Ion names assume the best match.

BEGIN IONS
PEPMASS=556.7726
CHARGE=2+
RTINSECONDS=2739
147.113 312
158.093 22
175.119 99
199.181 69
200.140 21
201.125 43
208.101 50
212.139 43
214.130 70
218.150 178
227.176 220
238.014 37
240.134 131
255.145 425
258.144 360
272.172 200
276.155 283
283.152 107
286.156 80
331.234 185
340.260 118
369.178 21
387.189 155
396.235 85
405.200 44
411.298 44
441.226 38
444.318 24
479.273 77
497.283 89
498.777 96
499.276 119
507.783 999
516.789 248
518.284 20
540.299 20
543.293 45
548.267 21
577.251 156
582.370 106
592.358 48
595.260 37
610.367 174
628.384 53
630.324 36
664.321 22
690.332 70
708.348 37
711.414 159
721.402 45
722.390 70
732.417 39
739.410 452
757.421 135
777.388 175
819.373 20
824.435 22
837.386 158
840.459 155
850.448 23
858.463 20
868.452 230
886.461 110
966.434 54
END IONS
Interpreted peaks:
507.783,precursor-H3PO4++
739.410,b7-H3PO4
258.144,y2-H2O
147.113,y1
276.155,y2
868.452,b8-H3PO4
610.367,b6-H3PO4
837.386,b7
577.251,b5-H2O
387.189,y3-H2O
283.152,b3-H3PO4
497.283,b5-H3PO4
396.235,b4-H3PO4
690.332,b6-H2O
214.130,b2
966.434,b8
405.200,y3
732.417,y6
708.348,b6
595.260,b5
548.267,precursor-NH3++
858.463,y8-H3PO4
819.373,b7-H2O
518.284,y4
Likeliest peptide: RGS[+79.9663]LTLEEK 99%
Modifications: phosphorylation on S3
Chemical formula: C43H78N13O19P
Precursor error: +2.9 ppm
Explained intensity: 51%
Backbone bonds with an ion: 6 of 8
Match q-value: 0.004
Protein: SCY1-like protein 2 (Scyl2, A0A0G2JVC2)
Neutral mass: 1111.531 Da
Residues whose order the peaks leave open: R1-G2, L4-T5

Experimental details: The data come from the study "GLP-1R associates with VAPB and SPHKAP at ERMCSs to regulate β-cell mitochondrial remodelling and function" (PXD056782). The sample derives from Rattus norvegicus. Protease used: trypsin. The peptide ions were fragmented by HCD; the mass spectrometer was Q Exactive.